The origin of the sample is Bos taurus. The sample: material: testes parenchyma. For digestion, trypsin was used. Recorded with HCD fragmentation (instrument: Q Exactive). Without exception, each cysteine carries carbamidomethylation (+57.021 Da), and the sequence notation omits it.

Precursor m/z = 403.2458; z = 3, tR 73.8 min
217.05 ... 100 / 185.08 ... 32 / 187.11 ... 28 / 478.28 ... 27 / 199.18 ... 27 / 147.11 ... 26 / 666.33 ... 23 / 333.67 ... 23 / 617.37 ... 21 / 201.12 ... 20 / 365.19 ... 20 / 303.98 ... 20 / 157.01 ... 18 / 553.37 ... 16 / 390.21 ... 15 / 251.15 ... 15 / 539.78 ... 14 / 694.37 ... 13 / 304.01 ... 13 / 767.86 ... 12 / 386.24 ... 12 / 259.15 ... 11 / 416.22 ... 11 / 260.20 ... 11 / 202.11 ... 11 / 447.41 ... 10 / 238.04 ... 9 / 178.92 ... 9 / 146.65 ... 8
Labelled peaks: y1 at 147.11 | b2 at 251.15 | y2 at 260.20 | b3 at 365.19 | b4 at 478.28 | y5-CH4SO at 553.37 | y5 at 617.37
Potential peptides: {"IHNLIPIM(+15.99)LK": "99%"}
Modifications: oxidation on M8
Molecular formula: C56H98N14O13S
Share of listed intensity explained: 24%
Neutral mass: 1206.716 Da
Residues the ladder does not order: I1-H2, P6-M8